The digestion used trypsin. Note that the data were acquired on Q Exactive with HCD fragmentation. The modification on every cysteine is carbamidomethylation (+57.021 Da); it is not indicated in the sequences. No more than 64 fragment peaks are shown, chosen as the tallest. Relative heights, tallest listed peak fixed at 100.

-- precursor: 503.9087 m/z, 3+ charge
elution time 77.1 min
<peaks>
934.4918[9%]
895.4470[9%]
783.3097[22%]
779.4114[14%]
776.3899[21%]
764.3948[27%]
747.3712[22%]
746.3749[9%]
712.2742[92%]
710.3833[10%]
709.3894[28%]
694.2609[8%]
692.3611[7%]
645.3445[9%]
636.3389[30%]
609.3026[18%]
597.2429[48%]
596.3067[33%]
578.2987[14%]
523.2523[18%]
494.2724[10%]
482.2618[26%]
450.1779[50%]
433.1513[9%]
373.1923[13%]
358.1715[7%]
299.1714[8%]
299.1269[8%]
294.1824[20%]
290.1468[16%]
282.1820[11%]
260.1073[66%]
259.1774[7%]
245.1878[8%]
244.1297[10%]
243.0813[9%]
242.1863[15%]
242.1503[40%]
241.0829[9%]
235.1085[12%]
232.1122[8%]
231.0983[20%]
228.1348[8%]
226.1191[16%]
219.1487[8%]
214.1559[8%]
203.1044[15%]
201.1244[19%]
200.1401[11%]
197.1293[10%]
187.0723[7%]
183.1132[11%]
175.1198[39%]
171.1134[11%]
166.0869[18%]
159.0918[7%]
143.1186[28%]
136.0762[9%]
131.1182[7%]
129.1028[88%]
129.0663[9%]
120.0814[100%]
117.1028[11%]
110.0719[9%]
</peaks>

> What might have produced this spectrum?
EELKNLADFCDR
Chance of being right: 99%

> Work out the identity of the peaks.
175.1198 (y1), 290.1468 (y2), 450.1779 (y3), 597.2429 (y4), 299.1269 (y4^2+), 712.2742 (y5), 783.3097 (y6), 433.1513 (y3-NH3), 694.2609 (y5-H2O), 241.0829 (b2-H2O), 482.2618 (b4-H2O), 596.3067 (b5-H2O), 709.3894 (b6-H2O), 895.4470 (b8-H2O), 231.0983 (a2), 187.0723 (int(AD)), 200.1401 (int(NL-CO)), 228.1348 (int(NL)), 242.1863 (int(LK)), 299.1714 (int(NLA)), 120.0814 (immonium F)

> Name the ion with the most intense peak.
m/z 120.0814 represents immonium F, namely the immonium ion of phenylalanine.

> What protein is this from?
Failed axon connections homolog (NEMVEDRAFT_v1g98829, A7RZI7), residues 210 to 221.

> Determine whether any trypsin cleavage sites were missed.
1 left uncut: after K4.